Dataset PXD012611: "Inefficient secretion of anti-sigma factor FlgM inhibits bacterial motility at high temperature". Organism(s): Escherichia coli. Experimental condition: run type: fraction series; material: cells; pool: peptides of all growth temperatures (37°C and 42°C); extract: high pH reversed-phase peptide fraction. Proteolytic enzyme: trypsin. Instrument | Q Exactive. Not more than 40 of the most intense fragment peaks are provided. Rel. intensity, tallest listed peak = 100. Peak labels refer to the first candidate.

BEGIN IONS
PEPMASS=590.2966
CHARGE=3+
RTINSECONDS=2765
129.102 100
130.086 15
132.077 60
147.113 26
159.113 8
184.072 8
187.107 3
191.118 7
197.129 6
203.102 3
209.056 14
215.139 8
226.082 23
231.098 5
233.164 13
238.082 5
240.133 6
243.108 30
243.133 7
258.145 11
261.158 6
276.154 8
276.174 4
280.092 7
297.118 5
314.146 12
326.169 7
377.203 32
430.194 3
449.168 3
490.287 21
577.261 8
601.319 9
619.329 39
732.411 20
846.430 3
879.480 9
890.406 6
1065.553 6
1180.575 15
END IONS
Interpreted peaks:
129.102  y1-H2O
130.086  y1-NH3
147.113  y1
197.129  int IT-H2O
203.102  int TE-CO
215.139  int IT
226.082  b2-NH3
231.098  int TE
233.164  int FI-CO
243.108  b2
243.133  int IE
258.145  y2-H2O
261.158  int FI
276.154  y2
297.118  b3-NH3
314.146  b3
377.203  y3
430.194  int KN[+0.9840]GE
449.168  int N[+0.9840]GEF
490.287  y4
601.319  y5-H2O
619.329  y5
732.411  y6
879.480  y7
890.406  b8
1065.553  y9
1180.575  y10
Rank 1: NQAFKN[+0.9840]GEFIEITEK
Probability: 0.98
Calculated mass: 1767.8679 Da | Precursor mass error: +0.0 ppm | Share of listed intensity explained: 76% | Protein match: Alkyl hydroperoxide reductase C (ahpC, P0AE10) | Taxon: Escherichia coli | Observed mass: 1767.868 Da | Order not fixed by the main ion series: N1-Q2, F4-K5, G7-E8